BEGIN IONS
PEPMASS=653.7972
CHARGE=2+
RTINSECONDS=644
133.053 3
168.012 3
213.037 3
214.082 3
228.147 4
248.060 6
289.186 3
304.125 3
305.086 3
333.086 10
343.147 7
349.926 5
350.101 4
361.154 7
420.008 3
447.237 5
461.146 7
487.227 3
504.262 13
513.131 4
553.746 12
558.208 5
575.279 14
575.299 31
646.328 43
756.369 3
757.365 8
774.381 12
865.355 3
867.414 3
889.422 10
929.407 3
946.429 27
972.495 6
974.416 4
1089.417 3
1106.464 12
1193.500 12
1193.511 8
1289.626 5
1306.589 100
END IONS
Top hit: ISC[Carbamidomethyl]GDQAAGNASR (0.90)
Chemical formula: C49H83N19O21S
Theoretical neutral mass: 1305.5732 Da
Matched intensity: 78%
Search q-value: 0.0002
Measured neutral mass: 1305.580 Da
Fragment assignments: 1306.589 [p] | 646.328 [y7] | 575.299 [y6] | 946.429 [y10] | 504.262 [y5] | 774.381 [y8] | 1106.464 [y11] | 553.746 [y11²⁺] | 1193.500 [y12] | 889.422 [y9] | 333.086 [internal C[Carbamidomethyl]GD] | 757.365 [y8-NH3] | 343.147 [b3-H2O] | 361.154 [b3] | 461.146 [internal C[Carbamidomethyl]GDQ] | 447.237 [y4] | 974.416 [b10] | 929.407 [y10-NH3] | 487.227 [y5-NH3] | 756.369 [y8-H2O] | 1089.417 [y11-NH3]

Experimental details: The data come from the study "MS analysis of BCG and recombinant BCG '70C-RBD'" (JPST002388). Experimental condition: organism: Mycobacterium bovis BCG; medium: Sauton medium; extract: SDS-PAGE gel band, in-gel trypsin digest. The digest was prepared with trypsin. Acquisition was done on TripleTOF 5600.